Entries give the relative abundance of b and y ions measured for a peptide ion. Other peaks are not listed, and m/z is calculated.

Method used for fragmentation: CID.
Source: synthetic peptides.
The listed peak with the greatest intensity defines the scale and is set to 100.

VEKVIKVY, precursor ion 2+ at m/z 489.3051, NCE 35
182.081 67 y1
228.644 3 b4++
229.118 33 b2
281.150 28 y2
285.186 2 b5++
311.202 5 y5++
349.234 7 b6++
357.213 19 b3
375.250 100 y6++
398.768 86 b7++
409.245 31 y3
439.771 34 y7++
456.282 50 b4
522.329 43 y4
569.366 36 b5
621.397 52 y5
697.461 29 b6
749.492 64 y6
796.529 74 b7
878.535 3 y7

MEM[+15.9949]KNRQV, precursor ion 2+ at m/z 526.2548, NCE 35
246.145 2 y2
261.090 19 b2
325.635 10 b5++
396.213 100 y6++
402.246 13 y3
403.686 7 b6++
408.126 13 b3
460.735 14 y7++
467.715 72 b7++
516.289 96 y4
536.221 4 b4
644.384 25 y5
650.264 5 b5
791.419 18 y6
806.365 7 b6
920.462 4 y7

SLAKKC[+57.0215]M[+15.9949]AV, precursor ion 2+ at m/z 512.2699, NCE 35
189.123 3 y2
200.631 9 b4++
201.123 40 b2
272.160 12 b3
336.159 7 y3
344.694 5 b6++
376.693 15 y6++
400.255 5 b4
412.212 100 y7++
418.212 11 b7++
453.730 44 b8++
468.754 18 y8++
496.189 17 y4
528.350 8 b5
624.284 32 y5
688.381 12 b6
752.379 24 y6
823.416 56 y7
835.416 3 b7

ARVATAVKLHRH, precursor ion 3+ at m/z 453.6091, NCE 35
156.077 9 y1
225.122 6 y3++
228.146 6 b2
281.664 27 y4++
312.178 39 y2
345.712 33 y5++
395.246 6 y6++
398.251 3 b4
430.764 6 y7++
449.237 12 y3
481.288 3 y8++
499.299 6 b5
516.807 6 y9++
524.325 30 b10++
562.321 82 y4
566.341 12 y10++
570.336 39 b6
602.375 100 b11++
669.404 85 b7
690.416 18 y5
797.499 21 b8

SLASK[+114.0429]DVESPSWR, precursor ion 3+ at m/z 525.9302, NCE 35
175.119 1 y1
201.123 15 b2
272.160 5 b3
273.145 11 y4++
316.661 13 y5++
359.193 3 b4
361.198 1 y2
381.182 2 y6++
408.217 4 b7++
430.717 4 y7++
448.230 4 y3
472.738 11 b8++
488.230 4 y8++
516.254 19 b9++
545.283 21 y4
564.780 3 b10++
601.330 2 b5
608.296 2 b11++
609.299 8 y9++
632.315 17 y5
652.815 16 y10++
688.334 100 y11++
701.336 2 b12++
716.357 3 b6
744.876 8 y12++
761.358 8 y6
815.426 3 b7
944.468 4 b8
1031.500 2 b9

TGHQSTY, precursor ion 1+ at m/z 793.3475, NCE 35
283.129 1 y2
296.135 16 b3
424.194 62 b4
498.219 14 y4
511.226 39 b5
612.274 88 b6
635.278 100 y5
692.300 2 y6

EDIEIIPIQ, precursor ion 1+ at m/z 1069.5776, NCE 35
357.213 24 y3
358.161 5 b3
470.297 9 y4
487.203 4 b4
583.381 2 y5
600.288 34 b5
713.372 100 b6
810.424 6 b7
825.508 1 y7
923.508 23 b8
940.535 2 y8

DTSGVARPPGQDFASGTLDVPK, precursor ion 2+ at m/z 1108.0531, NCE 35
343.234 10 y3
458.261 3 y4
460.204 2 b5
531.241 2 b6
571.345 4 y5
664.815 2 b13++
672.393 2 y6
687.342 48 b7
700.334 2 b14++
729.414 4 y7
764.886 5 y15++
772.360 2 b16++
784.395 3 b8
816.446 7 y8
822.884 7 b17++
842.936 3 y16++
878.455 8 y17++
879.426 3 b18++
881.448 1 b9
887.483 6 y9
927.989 12 y18++
936.940 7 b19++
938.469 4 b10
956.500 7 y19++
986.474 19 b20++
1000.016 45 y20++
1034.552 40 y10
1050.540 100 y21++
1066.528 12 b11
1149.579 2 y11
1181.555 51 b12
1328.623 10 b13
1334.659 3 y13
1399.660 20 b14
1431.711 1 y14
1486.692 9 b15
1528.764 24 y15
1543.714 5 b16
1644.761 4 b17
1684.865 2 y16
1755.902 2 y17
1757.845 12 b18
1854.971 4 y18
1872.872 59 b19
1971.941 71 b20

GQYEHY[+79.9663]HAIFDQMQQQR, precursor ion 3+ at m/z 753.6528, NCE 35
303.178 3 y2
345.671 2 y5++
349.151 2 b3
409.701 2 y6++
431.236 15 y3
467.214 2 y7++
478.193 2 b4
498.174 21 b7++
533.693 71 b8++
540.748 3 y8++
559.295 28 y4
590.235 66 b9++
597.290 4 y9++
615.252 5 b5
632.809 9 y10++
663.769 36 b10++
690.335 30 y5
701.338 6 y11++
721.282 100 b11++
785.312 40 b12++
818.394 34 y6
822.853 6 y12++
850.832 30 b13++
858.282 3 b6
891.383 11 y13++
914.861 26 b14++
933.421 34 y7
955.904 4 y14++
978.890 11 b15++
995.341 11 b7
1037.435 21 y15++
1042.920 20 b16++
1066.378 7 b8
1080.489 52 y8
1179.462 10 b9
1193.573 10 y9
1264.610 4 y10
1326.530 3 b10
1441.557 3 b11